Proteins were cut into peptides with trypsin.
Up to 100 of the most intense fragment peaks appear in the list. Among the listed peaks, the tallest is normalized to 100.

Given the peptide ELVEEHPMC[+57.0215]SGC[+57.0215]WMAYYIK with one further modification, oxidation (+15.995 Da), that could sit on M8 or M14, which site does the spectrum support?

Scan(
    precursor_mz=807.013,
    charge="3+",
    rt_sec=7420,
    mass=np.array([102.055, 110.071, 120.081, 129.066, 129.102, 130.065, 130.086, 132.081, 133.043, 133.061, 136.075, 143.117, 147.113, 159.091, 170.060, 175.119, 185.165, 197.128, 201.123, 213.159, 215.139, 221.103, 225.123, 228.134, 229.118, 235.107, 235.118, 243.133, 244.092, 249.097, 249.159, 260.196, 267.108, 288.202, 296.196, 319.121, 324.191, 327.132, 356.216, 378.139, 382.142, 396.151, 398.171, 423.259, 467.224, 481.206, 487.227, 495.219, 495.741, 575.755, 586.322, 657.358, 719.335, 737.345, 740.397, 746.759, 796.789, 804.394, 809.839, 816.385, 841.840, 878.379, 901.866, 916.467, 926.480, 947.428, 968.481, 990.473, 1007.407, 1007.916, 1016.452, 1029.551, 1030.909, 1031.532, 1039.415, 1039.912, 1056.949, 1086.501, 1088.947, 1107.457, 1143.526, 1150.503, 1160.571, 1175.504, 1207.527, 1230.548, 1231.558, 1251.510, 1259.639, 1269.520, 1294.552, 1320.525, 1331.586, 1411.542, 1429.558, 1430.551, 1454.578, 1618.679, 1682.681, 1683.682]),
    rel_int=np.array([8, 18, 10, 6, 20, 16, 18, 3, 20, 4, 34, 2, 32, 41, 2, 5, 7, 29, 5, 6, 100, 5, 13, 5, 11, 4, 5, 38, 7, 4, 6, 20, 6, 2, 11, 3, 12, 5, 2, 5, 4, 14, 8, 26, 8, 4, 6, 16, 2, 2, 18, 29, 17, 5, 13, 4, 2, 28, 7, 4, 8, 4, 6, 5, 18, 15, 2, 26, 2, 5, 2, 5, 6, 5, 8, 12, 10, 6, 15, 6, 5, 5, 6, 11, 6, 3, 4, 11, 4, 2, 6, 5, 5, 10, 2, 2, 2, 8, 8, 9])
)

On the basis of y6 at 804.394, y7 at 990.473 and y10 at 1294.552, the site that fits is M14, not M8. The peptide is ELVEEHPMC[+57.0215]SGC[+57.0215]WM[+15.9949]AYYIK, with the modification on M14.

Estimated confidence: 0.99
Fragment ions: a2 (215.139), imm W (159.091), b2 (243.133), imm Y (136.075), y1 (147.113), y5 (657.358), y6 (804.394), y7 (990.473), y3 (423.259), y1-H2O (129.102), imm C(cam) (133.043), y2 (260.196), y4 (586.322), imm H (110.071), y7-CH4SO (926.480), y1-NH3 (130.086), b6-H2O (719.335), internal-VEEH (495.219), y17 2+ (1088.947), b8-H2O (947.428), internal-EEH (396.151), y6-CH4SO (740.397), b2-H2O (225.123), y16 2+ isotope (1039.912), b3-H2O (324.191), b11-H2O (1251.510), internal-VE (229.118), y17-CH4SO 2+ (1056.949), b12-H2O (1411.542), y13 isotope (1683.682), y13-CH4SO (1618.679), a1 (102.055), internal-AYY (398.171), y16 2+ (1039.415), y13 2+ (841.840), y13 (1682.681), internal-LV-CO (185.165), y13-CH4SO 2+ (809.839), y10 (1294.552), b9-H2O (1107.457), y9 (1207.527), internal-LV (213.159), internal-EH (267.108), y7-NH3 2+ (487.227), y14-NH3 2+ (901.866), y8-CH4SO (1086.501), y16-NH3 2+ (1030.909), internal-EEH-H2O (378.139), internal-HP (235.118), b6 (737.345), y9-CH4SO (1143.526), internal-YY (327.132), internal-VE-CO (201.123), y8 (1150.503), b7-H2O (816.385), internal-EH-H2O (249.097), internal-M[+15.9949]AY (382.142), internal-AY (235.107), y8 2+ (575.755), y11 (1454.578), b12 isotope (1430.551), y7 2+ (495.741), b12 (1429.558), b11 (1269.520)